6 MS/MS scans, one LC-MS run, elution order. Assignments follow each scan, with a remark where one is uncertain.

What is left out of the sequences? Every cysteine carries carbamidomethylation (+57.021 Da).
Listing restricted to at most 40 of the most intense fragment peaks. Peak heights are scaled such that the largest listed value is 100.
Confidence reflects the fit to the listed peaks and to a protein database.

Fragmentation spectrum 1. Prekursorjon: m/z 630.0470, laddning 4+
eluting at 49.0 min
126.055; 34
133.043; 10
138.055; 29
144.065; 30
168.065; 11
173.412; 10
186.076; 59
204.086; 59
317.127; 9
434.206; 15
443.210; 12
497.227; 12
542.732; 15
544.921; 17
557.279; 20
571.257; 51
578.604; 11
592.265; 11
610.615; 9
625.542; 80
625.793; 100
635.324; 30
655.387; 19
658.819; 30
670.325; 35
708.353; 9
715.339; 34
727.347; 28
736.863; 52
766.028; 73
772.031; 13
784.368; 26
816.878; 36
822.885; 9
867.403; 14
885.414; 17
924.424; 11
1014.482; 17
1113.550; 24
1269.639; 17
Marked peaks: 133.04 -> imm. C(cam); 138.06 -> oxonium HexNAc fragment; 144.07 -> oxonium HexNAc fragment; 168.07 -> oxonium HexNAc-2H2O; 186.08 -> oxonium HexNAc-H2O; 204.09 -> oxonium HexNAc; 317.13 -> internal CGV; 434.21 -> b9-H2O^2+; 443.21 -> b9^2+; 542.73 -> b11-H2O^2+; 557.28 -> y10^2+; 571.26 -> b5; 592.27 -> b12-H2O^2+; 635.32 -> y12^2+; 655.39 -> y6; 670.33 -> b6; 715.34 -> y13^2+; 727.35 -> b7; 772.03 -> Y0^3+; 784.37 -> b8; 822.89 -> y16^2+; 867.40 -> b9-H2O; 885.41 -> b9; 1014.48 -> y9; 1113.55 -> y10; 1269.64 -> y12
Peptide: NRQGDVGGTCGVVDDEPRPTGK, carrying O-linked sugar of composition HexNAc1 (+203.079 Da) at an undetermined site
Match confidence: strong
Neutral mass: 2516.159 Da

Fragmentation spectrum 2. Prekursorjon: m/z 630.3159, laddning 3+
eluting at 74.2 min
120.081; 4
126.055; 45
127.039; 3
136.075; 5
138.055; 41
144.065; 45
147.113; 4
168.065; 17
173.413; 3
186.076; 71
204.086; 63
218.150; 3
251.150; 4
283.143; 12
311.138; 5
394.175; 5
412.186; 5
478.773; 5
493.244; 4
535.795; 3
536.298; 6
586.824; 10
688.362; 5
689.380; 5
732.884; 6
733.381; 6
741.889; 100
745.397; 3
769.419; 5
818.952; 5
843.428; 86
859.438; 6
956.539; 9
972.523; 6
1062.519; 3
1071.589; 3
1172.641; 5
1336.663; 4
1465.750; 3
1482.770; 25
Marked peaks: 120.08 -> imm. F; 136.08 -> imm. Y; 138.06 -> oxonium HexNAc fragment; 144.07 -> oxonium HexNAc fragment; 147.11 -> y1; 168.07 -> oxonium HexNAc-2H2O; 186.08 -> oxonium HexNAc-H2O; 204.09 -> oxonium HexNAc; 218.15 -> y2; 283.14 -> a2; 311.14 -> b2; 394.18 -> b3-H2O; 412.19 -> b3; 493.24 -> b4-H2O; 536.30 -> y9^2+; 586.82 -> y10^2+; 741.89 -> Y0^2+; 745.40 -> y6; 843.43 -> Y1^2+; 859.44 -> y7; 972.52 -> y8; 1071.59 -> y9; 1172.64 -> y10; 1336.66 -> b11; 1482.77 -> Y0
Peptide: FYT[Glycan:O-HexNAc2]VINHYNLAK
Match confidence: strong
Monoisotopic mass: 1887.9254 Da
Explained intensity: 83%
Bond coverage: 7 of 11
Neutral mass: 1887.926 Da

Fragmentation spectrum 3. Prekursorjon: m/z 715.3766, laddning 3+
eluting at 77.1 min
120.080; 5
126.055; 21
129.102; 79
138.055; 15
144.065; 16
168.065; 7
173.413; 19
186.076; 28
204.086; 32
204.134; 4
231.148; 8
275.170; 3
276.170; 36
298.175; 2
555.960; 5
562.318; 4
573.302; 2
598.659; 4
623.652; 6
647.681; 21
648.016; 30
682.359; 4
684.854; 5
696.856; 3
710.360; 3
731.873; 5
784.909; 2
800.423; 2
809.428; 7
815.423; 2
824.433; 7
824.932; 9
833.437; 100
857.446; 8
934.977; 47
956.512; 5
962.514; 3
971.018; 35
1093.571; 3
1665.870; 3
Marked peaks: 120.08 -> imm. F; 129.10 -> y1-H2O; 138.06 -> oxonium HexNAc fragment; 144.07 -> oxonium HexNAc fragment; 168.07 -> oxonium HexNAc-2H2O; 186.08 -> oxonium HexNAc-H2O; 204.09 -> oxonium HexNAc; 204.13 -> y2; 275.17 -> y3; 276.17 -> b2; 298.18 -> internal PSL; 555.96 -> y16^3+; 562.32 -> y6; 573.30 -> internal PSLFQ; 598.66 -> y17^3+; 647.68 -> Y0^3+; 648.02 -> Y0^3+ M+1; 684.85 -> y13^2+; 710.36 -> internal PSLFQH; 784.91 -> y15^2+; 800.42 -> y8; 824.43 -> y16-H2O^2+; 824.93 -> b15-H2O^2+; 833.44 -> y16^2+; 857.45 -> y9; 956.51 -> y10; 971.02 -> Y0^2+; 1093.57 -> y11; 1665.87 -> y16
Peptide: FKPSLFQHVGTHSSLAGK plus O-linked sugar of composition HexNAc1 (+203.079 Da), site not determined
Match confidence: strong
Neutral mass: 2143.108 Da

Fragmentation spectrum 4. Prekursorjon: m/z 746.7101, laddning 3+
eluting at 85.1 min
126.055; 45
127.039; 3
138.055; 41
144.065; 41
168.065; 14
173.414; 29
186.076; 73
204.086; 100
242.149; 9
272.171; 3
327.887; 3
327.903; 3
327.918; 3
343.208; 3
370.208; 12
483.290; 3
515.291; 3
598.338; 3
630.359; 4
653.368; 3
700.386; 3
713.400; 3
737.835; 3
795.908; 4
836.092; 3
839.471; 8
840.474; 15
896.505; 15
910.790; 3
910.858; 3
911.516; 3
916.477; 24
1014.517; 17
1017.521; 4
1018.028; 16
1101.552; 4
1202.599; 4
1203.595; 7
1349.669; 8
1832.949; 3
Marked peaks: 138.06 -> oxonium HexNAc fragment; 144.07 -> oxonium HexNAc fragment; 168.07 -> oxonium HexNAc-2H2O; 186.08 -> oxonium HexNAc-H2O; 204.09 -> oxonium HexNAc; 242.15 -> b2; 272.17 -> y2; 343.21 -> y3; 370.21 -> b3; 483.29 -> b4; 515.29 -> y5; 630.36 -> b5; 713.40 -> b6-H2O; 795.91 -> y15^2+; 916.48 -> Y0^2+; 1014.52 -> y10; 1018.03 -> Y1^2+; 1101.55 -> y11; 1202.60 -> y12; 1349.67 -> y13
Peptide: IQQLFTSPESSVTAAPR, carrying O-linked sugar of composition HexNAc2 (+406.159 Da) at an undetermined site
Match confidence: strong
Neutral mass: 2237.108 Da

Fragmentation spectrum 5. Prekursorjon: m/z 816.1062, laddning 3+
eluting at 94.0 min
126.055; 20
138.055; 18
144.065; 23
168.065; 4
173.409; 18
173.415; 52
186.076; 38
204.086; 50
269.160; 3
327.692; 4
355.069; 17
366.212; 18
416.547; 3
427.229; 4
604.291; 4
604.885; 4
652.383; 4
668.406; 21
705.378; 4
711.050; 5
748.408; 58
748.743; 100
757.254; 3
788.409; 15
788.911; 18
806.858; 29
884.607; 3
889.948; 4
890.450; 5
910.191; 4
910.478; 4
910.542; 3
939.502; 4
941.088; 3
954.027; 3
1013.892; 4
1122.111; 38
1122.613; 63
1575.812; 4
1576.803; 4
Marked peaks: none made
Peptide: none found
Neutral mass: 2445.297 Da

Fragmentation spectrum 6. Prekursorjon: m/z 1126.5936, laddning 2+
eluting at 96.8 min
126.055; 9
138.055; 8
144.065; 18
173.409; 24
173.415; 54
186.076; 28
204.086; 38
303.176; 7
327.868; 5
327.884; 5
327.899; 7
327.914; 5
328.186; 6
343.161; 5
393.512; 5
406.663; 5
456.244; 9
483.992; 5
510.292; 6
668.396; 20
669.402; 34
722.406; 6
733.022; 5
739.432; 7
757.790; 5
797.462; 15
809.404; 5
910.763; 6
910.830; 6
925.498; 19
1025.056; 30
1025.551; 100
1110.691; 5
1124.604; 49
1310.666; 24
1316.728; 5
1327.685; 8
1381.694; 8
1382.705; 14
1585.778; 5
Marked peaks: none made
Peptide: none found
Neutral mass: 2251.173 Da

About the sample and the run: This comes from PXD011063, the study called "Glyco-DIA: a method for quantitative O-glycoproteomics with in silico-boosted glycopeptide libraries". The biological source of the sample is Homo sapiens. Serum digested with trypsin after RapiGest, reduction and alkylation; C18 cleanup; neuraminidase desialylation; Jacalin lectin weak affinity chromatography for T/Tn glycopeptides; high-pH fractionation; Orbitrap Fusion HCD DDA. Experimental condition: material: cells; extract: tryptic digest, VVA lectin enrichment (Tn glycopeptides). Proteolysis: trypsin. The instrument was Orbitrap Fusion, and the fragmentation method was HCD.